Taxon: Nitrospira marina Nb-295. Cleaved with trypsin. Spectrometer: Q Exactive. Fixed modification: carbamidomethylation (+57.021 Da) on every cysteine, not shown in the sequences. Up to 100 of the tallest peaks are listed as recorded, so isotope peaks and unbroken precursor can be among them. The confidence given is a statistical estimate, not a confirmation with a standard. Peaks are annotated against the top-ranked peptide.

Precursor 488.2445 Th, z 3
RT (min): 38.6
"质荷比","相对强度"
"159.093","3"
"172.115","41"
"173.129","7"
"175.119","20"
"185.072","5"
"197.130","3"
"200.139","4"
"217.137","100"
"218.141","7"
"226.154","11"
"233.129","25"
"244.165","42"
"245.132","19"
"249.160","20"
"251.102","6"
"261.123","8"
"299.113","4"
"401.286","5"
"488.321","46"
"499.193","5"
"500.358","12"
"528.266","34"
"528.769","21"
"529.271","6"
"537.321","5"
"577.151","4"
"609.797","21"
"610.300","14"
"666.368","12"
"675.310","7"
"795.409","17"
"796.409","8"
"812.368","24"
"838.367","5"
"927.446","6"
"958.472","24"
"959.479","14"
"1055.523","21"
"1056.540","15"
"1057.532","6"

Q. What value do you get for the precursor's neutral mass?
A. Take the m/z, subtract 1.00728, multiply what remains by 3, and you get 1461.712 Da.

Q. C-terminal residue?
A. Lysine, written K.

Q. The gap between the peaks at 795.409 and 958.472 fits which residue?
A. It works out to 163.063, which fits tyrosine (Y) (residue mass 163.063).

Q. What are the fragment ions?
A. a2 (217.137), a2 iso1 (218.141), y2-H2O (226.154), int(YP-CO) (233.129), y2 (244.165), b2 (245.132), int(YP) (261.123), y8^2+ (528.266), y8^2+ iso1 (528.769), y8^2+ iso2 (529.271), y4 (537.321), y9^2+ (609.797), y9^2+ iso1 (610.300), y5 (666.368), int(PYEER) (675.310), y6 (795.409), y6 iso1 (796.409), int(PYEERH) (812.368), y7 (958.472), y7 iso1 (959.479), y8 (1055.523)

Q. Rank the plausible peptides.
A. MLYPYEERHPK [99%]

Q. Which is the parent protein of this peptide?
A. Putative Nitrite oxidoreductase, beta subunit (NITMOv2_4027, A0A0K2GHK9, Nitrospira moscoviensis), residues 13 to 23; number of other genes with the same peptide: 5.

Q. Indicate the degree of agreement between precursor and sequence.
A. The m/z calculates to 488.2431, so the error is +2.9 ppm.